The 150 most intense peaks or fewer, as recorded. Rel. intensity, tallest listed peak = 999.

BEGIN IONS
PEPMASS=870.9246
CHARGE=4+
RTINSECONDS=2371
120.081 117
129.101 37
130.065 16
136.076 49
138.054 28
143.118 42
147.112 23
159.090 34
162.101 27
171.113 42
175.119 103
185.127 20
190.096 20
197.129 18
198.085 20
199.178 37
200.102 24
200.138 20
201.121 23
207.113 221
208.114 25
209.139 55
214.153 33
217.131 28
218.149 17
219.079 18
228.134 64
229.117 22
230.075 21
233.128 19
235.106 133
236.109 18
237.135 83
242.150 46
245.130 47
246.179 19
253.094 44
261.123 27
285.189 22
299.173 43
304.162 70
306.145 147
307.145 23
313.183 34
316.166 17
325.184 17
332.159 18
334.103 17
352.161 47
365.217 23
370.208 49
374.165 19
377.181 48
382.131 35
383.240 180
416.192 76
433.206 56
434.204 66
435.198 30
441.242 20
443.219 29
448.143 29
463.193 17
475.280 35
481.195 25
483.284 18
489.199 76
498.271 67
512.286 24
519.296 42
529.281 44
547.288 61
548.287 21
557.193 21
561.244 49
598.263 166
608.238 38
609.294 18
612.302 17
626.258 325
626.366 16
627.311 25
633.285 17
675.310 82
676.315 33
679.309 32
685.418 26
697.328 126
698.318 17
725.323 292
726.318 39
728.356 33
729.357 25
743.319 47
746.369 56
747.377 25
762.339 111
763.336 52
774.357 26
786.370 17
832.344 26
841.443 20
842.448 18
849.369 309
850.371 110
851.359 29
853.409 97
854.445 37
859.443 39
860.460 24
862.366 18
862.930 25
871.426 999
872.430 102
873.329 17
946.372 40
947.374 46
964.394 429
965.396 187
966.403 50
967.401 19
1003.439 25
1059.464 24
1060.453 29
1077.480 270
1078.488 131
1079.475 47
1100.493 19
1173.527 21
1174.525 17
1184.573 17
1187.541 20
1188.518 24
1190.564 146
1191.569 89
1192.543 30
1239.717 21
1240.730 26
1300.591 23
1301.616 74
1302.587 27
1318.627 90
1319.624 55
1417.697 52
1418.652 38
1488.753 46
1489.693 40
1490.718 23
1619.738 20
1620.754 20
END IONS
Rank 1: SFAAGIQALGGTNINDAM[Oxidation]LMAVQLLDSSNQEER, toss-up, 55% or SFAAGIQALGGTNINDAMLM[Oxidation]AVQLLDSSNQEER, toss-up, 40%
Taxon: Homo sapiens
Precursor neutral mass: 3479.669 Da
Assignments for the first candidate:
ion	m/z
immonium F	120.081
internal GI-28	143.118
internal GI	171.113
y1	175.119
internal AL	185.127
internal QA	200.102
internal NI-28	200.138
internal LD-28	201.121
a2	207.113
a2 iso1	208.114
internal AM[Oxidation]	219.079
internal NI	228.134
internal LD	229.117
internal ND	230.075
b2	235.106
b2 iso1	236.109
internal IQ	242.150
internal LM	245.130
internal GIQ	299.173
y2	304.162
b3	306.145
b3 iso1	307.145
internal LMA	316.166
internal AGIQ	370.208
b4	377.181
b5-18	416.192
y3	433.206
b5	434.204
a6	519.296
b6-18	529.281
b6	547.288
b6 iso1	548.287
y5	675.310
y5 iso1	676.315
y6	762.339
y6 iso1	763.336
y7-17	832.344
y7	849.369
y7 iso1	850.371
y8-17	947.374
y8	964.394
y8 iso1	965.396
y8 iso2	966.403
y8 iso3	967.401
y9-18	1059.464
y9-17	1060.453
y9	1077.480
y9 iso1	1078.488
y10-17	1173.527
y10-17 iso1	1174.525
y10	1190.564
y10 iso1	1191.569
y11	1318.627
y11 iso1	1319.624
y12	1417.697

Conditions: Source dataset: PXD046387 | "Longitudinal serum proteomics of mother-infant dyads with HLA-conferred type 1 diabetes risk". The sample was taken from Homo sapiens. Conditions of this sample: material: serum; clinical group: HLA-conferred type 1 diabetes risk; time: time of delivery. Digestion was done with trypsin. Instrument: Q Exactive HF; fragmentation: HCD.